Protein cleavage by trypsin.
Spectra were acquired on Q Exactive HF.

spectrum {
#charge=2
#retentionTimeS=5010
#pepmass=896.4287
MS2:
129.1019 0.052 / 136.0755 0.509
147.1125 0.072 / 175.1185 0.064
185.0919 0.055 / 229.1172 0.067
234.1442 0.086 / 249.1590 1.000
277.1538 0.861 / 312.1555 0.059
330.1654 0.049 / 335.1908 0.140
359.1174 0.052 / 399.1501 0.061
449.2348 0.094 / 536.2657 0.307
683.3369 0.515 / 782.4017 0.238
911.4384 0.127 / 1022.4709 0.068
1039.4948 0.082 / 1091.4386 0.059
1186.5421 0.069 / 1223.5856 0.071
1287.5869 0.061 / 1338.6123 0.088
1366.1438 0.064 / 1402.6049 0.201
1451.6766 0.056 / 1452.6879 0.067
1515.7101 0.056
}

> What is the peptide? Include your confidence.
- LYLDTM(ox)QEVFSNTSK | 99%

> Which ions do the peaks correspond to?
129.1019,y1-H2O
136.0755,immonium Y
147.1125,y1
229.1172,int. LD
234.1442,y2
249.1590,a2
277.1538,b2
312.1555,int. LDT-H2O
330.1654,int. LDT
335.1908,y3
449.2348,y4
536.2657,y5
683.3369,y6
782.4017,y7
911.4384,y8
1022.4709,y9-NH3
1039.4948,y9
1186.5421,y10
1223.5856,y11-CH4SO
1287.5869,y11
1338.6123,y12-CH4SO
1402.6049,y12
1515.7101,y13

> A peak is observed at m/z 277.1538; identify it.
m/z 277.1538 represents b2, namely the first 2 residues (LY), charge 1+.